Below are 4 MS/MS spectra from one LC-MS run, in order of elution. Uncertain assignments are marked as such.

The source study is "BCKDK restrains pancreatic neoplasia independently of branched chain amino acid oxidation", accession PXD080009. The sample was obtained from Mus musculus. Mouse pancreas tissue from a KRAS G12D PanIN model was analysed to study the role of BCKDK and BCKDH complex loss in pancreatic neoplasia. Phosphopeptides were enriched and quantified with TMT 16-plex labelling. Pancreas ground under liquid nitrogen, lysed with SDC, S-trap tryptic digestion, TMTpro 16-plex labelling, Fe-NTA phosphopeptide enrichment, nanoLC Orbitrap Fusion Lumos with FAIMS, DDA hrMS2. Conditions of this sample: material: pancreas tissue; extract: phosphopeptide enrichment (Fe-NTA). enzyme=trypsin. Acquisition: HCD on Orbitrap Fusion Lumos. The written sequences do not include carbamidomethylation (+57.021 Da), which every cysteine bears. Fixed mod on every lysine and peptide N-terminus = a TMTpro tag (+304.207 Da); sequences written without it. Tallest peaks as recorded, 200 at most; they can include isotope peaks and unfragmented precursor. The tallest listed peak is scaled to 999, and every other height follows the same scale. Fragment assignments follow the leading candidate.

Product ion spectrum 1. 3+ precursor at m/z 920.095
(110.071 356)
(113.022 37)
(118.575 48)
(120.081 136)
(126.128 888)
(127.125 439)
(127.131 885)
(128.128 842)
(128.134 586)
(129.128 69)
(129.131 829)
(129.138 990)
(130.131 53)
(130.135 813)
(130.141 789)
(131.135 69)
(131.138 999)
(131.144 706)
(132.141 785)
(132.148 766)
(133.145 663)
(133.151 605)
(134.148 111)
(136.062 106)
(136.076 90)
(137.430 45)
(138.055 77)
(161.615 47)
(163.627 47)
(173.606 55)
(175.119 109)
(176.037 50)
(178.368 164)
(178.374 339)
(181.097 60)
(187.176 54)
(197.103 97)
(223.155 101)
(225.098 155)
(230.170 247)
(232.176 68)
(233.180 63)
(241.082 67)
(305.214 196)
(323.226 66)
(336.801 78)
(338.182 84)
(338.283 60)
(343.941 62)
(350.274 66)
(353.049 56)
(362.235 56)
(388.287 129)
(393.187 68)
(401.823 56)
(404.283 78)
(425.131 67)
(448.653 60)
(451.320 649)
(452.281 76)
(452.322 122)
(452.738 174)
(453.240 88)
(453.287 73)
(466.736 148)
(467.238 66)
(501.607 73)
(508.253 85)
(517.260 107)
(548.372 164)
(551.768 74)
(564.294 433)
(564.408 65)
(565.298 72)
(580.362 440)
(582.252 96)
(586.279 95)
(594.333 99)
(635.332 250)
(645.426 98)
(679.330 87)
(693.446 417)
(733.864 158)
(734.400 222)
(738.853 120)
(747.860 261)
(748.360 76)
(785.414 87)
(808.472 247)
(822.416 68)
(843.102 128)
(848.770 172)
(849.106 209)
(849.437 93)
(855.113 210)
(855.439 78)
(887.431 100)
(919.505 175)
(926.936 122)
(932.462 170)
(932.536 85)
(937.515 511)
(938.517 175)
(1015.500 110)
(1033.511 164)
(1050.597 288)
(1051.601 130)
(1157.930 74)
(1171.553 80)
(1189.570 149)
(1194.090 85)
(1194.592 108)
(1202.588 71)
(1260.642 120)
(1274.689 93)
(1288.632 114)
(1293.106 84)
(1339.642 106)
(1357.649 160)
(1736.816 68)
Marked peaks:
131.138	reporter
129.138	reporter
126.128	reporter
127.131	reporter
128.128	reporter
129.131	reporter
130.135	reporter
130.141	reporter
132.141	reporter
132.148	reporter
131.144	reporter
133.145	reporter
451.320	y1
133.151	reporter
128.134	reporter
937.515	y5
580.362	y2
127.125	reporter
564.294	b3
693.446	y3
110.071	Imm-H
1050.597	y6
635.332	b4
808.472	y4
734.400	b5
305.214	cleaved tag
938.517	y5 13C
932.462	b7-H3PO4
1033.511	b8-H3PO4
1051.601	y6 13C
452.322	y1 13C
134.148	reporter
887.431	parent-H3PO4+++
594.333	y7++
1274.689	y8
338.182	int(SHI)
565.298	b3 13C
129.128	reporter
131.135	reporter
362.235	b1
130.131	reporter
Sequence: GSDAVS[+79.9663]ETSS[+79.9663]VSHIEDLEK
How sure: tentative, 55%
Could also be: GSDAVS[+79.9663]ETS[+79.9663]SVSHIEDLEK (tentative, 40%)
Too few site-determining ions to place the modification firmly.
Protein: Pyridoxal-dependent decarboxylase domain-containing protein 1 (Pdxdc1, Q99K01) | Observed mass: 2757.263 Da

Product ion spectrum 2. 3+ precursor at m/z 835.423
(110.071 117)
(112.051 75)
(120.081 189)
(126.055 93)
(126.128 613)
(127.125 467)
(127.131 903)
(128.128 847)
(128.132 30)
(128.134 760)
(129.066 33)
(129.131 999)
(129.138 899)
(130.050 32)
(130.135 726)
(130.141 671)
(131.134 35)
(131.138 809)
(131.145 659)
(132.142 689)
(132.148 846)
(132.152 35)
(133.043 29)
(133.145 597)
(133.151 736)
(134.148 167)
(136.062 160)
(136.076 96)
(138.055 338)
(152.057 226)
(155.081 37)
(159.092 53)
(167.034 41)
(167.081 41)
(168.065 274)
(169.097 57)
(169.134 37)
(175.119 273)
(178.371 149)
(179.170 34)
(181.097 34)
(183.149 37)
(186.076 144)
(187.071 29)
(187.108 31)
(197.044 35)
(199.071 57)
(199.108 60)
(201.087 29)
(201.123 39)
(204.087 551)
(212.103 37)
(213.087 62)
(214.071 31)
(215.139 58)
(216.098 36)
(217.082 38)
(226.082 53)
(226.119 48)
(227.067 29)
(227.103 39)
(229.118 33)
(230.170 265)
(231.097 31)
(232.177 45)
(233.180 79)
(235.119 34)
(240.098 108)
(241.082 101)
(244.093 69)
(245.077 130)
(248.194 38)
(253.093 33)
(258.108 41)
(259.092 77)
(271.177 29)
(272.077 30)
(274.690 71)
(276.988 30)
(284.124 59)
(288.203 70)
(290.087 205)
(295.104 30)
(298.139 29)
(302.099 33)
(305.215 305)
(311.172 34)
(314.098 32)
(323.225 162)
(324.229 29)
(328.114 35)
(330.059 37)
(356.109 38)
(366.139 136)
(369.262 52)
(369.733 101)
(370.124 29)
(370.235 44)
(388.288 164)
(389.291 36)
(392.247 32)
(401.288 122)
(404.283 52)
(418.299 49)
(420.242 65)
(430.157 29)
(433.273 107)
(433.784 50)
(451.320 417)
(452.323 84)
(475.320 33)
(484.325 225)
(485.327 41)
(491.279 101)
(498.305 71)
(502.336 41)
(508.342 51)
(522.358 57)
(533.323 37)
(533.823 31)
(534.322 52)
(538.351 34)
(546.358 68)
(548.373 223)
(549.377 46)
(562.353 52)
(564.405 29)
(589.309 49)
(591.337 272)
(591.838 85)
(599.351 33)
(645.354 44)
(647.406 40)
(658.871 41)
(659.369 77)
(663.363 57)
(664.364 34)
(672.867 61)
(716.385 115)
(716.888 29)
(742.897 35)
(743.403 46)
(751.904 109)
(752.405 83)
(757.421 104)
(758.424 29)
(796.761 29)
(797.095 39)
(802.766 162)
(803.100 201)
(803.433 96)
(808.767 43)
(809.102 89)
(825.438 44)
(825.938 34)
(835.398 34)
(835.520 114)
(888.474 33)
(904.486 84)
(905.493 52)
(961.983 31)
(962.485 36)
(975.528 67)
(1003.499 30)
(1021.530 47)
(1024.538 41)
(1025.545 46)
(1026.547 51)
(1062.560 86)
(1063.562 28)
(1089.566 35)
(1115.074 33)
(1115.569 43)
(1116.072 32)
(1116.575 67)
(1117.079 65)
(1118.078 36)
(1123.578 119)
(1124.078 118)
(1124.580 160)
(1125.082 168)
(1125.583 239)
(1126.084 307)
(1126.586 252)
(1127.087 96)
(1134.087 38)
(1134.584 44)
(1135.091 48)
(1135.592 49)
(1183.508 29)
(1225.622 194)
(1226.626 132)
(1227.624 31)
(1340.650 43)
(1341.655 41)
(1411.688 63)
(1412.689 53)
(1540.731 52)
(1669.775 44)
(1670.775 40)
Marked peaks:
129.131	reporter
127.131	reporter
129.138	reporter
128.128	reporter
132.148	reporter
131.138	reporter
128.134	reporter
133.151	reporter
130.135	reporter
132.142	reporter
130.141	reporter
131.145	reporter
126.128	reporter
133.145	reporter
127.125	reporter
305.215	cleaved tag
175.119	y1
591.337	b5++
484.325	y4-H2O
803.100	parent-H3PO4+++ 13C
1225.622	y11-H3PO4
120.081	Imm-F
134.148	reporter
802.766	parent-H3PO4+++
1226.626	y11-H3PO4 13C
401.288	y3
716.385	b7++
751.904	b8++
757.421	y7-H3PO4
803.433	parent-H3PO4+++ 13C2
136.076	Imm-Y
1062.560	y10-H3PO4
591.838	b5++ 13C
904.486	y8-H3PO4
752.405	b8++ 13C
498.305	b3++
288.203	y2
975.528	y9-H3PO4
1411.688	y13-H3PO4
672.867	b6++
1412.689	y13-H3PO4 13C
1540.731	y14-H3PO4
369.262	b1++
905.493	y8-H3PO4 13C
433.784	b2++
743.403	b8-H2O++ 13C
1669.775	y15-H3PO4
825.438	b9++
1340.650	y12-H3PO4
485.327	y4-H2O 13C
1341.655	y12-H3PO4 13C
502.336	y4
1670.775	y15-H3PO4 13C
742.897	b8-H2O++
131.134	reporter
132.152	reporter
825.938	b9++ 13C
599.351	y5-H2O
1227.624	y11-H3PO4 13C2
1003.499	b13-H3PO4++
128.132	reporter
758.424	y7-H3PO4 13C
271.177	y2-NH3
716.888	b7++ 13C
1063.562	y10-H3PO4 13C
Sequence: KEEADYSAFGT[+79.9663]DTLIR
How sure: good, 85%
Could also be: KEEADYSAFGTDT[+79.9663]LIR (speculative, 15%)
Too few site-determining ions to place the modification firmly.
Protein: Partitioning defective 6 homolog beta (Pard6b, Q9JK83) | Observed mass: 2503.247 Da

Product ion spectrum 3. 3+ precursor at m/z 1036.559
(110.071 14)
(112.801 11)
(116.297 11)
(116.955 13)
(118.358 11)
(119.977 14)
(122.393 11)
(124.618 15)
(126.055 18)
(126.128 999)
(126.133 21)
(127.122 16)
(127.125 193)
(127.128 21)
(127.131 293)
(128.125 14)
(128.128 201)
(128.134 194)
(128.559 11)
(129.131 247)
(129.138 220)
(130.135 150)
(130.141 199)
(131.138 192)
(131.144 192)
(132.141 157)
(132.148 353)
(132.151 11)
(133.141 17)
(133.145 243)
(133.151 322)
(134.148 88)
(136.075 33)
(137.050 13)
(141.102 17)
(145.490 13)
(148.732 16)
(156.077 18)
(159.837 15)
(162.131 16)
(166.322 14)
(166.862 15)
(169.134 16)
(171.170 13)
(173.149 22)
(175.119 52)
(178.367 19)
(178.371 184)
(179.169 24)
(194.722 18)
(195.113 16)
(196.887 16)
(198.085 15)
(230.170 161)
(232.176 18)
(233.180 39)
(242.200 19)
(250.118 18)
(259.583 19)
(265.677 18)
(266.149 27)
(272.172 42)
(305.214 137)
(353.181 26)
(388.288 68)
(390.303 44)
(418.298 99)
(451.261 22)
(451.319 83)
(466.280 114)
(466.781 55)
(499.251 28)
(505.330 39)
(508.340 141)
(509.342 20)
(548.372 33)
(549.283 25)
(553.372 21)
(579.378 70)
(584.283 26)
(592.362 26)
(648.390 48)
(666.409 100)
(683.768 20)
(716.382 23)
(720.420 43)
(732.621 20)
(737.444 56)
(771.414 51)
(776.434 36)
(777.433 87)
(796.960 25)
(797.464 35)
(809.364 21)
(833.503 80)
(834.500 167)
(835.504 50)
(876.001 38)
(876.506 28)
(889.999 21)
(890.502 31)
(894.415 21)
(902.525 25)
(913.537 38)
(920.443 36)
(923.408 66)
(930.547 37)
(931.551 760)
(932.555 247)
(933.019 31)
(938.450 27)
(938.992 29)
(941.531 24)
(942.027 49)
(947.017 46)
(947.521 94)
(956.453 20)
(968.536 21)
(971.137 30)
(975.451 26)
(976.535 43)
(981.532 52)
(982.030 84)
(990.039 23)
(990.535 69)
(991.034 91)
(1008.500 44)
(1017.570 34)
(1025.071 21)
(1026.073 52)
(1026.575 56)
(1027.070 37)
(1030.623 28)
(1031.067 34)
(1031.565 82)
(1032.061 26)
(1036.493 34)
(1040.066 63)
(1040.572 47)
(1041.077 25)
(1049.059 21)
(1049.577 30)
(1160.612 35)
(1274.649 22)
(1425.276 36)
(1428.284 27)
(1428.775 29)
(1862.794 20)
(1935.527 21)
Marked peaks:
126.128	reporter
931.551	y7
132.148	reporter
133.151	reporter
127.131	reporter
129.131	reporter
932.555	y7 13C
133.145	reporter
129.138	reporter
128.128	reporter
130.141	reporter
128.134	reporter
127.125	reporter
131.138	reporter
131.144	reporter
834.500	y6
132.141	reporter
130.135	reporter
508.340	y2
305.214	cleaved tag
466.280	y7++
666.409	y4
418.298	b1
947.521	b11-H3PO4++ 13C
991.034	b12-H3PO4++ 13C
134.148	reporter
451.319	y1
1031.565	b7-H3PO4
833.503	b5
579.378	y3
990.535	b12-H3PO4++
1040.066	b13-H3PO4++
737.444	y5
466.781	y7++ 13C
835.504	y6 13C
1040.572	b13-H3PO4++ 13C
947.017	b11-H3PO4++
390.303	a1
720.420	b4
505.330	b2
913.537	y7-H2O
1160.612	b8-H3PO4
797.464	b9-H3PO4++ 13C
890.502	b10-H3PO4++ 13C
938.992	b10++
1030.623	y8
266.149	int(PPA)
353.181	int(PPAS)
592.362	b3
902.525	b6-H3PO4
796.960	b9-H3PO4++
1041.077	b13-H3PO4++ 13C2
889.999	b10-H3PO4++
126.133	reporter
127.128	reporter
509.342	y2 13C
133.141	reporter
195.113	int(PP)
127.122	reporter
128.125	reporter
132.151	reporter
Sequence: LSSQLS[+79.9663]EEKWNSVPPASAGK
How sure: firm, 99%
Could also be: none
Protein: Protein LYRIC (Mtdh, Q80WJ7) | Observed mass: 3106.655 Da

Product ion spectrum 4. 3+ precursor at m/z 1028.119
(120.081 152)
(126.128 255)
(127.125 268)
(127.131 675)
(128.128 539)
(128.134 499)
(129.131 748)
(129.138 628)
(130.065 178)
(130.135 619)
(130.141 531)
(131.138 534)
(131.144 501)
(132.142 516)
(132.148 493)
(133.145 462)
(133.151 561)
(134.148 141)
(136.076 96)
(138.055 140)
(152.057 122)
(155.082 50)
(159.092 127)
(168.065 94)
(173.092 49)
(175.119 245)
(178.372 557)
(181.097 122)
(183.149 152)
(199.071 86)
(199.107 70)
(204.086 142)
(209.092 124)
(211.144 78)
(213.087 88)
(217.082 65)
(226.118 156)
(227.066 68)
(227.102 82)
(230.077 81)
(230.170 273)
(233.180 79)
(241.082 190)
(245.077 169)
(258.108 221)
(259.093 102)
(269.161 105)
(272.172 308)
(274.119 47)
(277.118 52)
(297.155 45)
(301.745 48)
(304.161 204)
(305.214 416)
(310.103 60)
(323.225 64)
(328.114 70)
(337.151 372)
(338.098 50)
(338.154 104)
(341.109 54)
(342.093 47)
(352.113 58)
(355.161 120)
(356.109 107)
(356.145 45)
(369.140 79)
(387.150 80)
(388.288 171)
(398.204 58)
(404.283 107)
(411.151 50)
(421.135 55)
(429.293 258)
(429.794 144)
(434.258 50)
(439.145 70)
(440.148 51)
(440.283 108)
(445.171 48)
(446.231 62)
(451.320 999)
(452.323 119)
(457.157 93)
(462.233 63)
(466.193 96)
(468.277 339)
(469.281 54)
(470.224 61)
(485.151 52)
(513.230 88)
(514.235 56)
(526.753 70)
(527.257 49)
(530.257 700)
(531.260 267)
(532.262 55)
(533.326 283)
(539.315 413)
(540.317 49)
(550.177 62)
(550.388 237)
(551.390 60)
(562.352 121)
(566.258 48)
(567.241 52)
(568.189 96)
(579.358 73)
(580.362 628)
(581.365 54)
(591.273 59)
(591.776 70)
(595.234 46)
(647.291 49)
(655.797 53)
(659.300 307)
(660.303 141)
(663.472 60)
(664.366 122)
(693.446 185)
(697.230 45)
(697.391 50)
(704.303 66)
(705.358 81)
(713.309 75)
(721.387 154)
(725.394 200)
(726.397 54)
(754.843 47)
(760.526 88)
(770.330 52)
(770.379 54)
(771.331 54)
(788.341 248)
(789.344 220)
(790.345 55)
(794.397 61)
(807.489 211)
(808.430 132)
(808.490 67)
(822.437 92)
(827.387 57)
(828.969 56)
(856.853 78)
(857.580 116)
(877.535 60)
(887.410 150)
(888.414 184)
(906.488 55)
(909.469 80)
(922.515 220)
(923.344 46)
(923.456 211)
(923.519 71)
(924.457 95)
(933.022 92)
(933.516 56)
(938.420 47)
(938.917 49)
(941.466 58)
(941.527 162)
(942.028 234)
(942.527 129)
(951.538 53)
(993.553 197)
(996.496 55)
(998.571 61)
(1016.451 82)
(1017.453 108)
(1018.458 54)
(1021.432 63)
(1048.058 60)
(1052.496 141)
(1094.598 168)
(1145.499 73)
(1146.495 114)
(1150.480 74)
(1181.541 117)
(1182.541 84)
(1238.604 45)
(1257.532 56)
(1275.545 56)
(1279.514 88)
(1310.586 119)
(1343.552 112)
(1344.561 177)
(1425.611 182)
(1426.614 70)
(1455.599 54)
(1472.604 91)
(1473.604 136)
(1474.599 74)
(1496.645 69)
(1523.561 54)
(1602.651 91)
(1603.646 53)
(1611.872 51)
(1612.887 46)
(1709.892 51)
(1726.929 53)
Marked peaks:
451.320	y1
129.131	reporter
127.131	reporter
129.138	reporter
580.362	y2
130.135	reporter
133.151	reporter
128.128	reporter
131.138	reporter
130.141	reporter
132.142	reporter
131.144	reporter
128.134	reporter
132.148	reporter
133.145	reporter
305.214	cleaved tag
539.315	b2
468.277	b1
127.125	reporter
126.128	reporter
922.515	y5
807.489	y4
923.456	b5-H3PO4
725.394	b3
993.553	y6
693.446	y3
1425.611	b9-H3PO4
1094.598	y7
134.148	reporter
1052.496	b6-H3PO4
808.430	b4-H3PO4
159.092	Imm-W
562.352	y2-H2O
1310.586	b8-H3PO4
452.323	y1 13C
1181.541	b7-H3PO4
440.283	a1
136.076	Imm-Y
924.457	b5-H3PO4 13C
1279.514	b7
1182.541	b7-H3PO4 13C
1150.480	b6
923.519	y5 13C
1426.614	b9-H3PO4 13C
1496.645	b10-H3PO4
808.490	y4 13C
1021.432	b5
726.397	b3 13C
581.365	y2 13C
469.281	b1 13C
540.317	b2 13C
Sequence: YAWT[+79.9663]DEEEDANS[+79.9663]LTADNLEK
How sure: firm, 98%
Could also be: none
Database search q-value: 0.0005 | Protein: Centrosomal protein of 131 kDa (Cep131, Q62036) | Observed mass: 3081.335 Da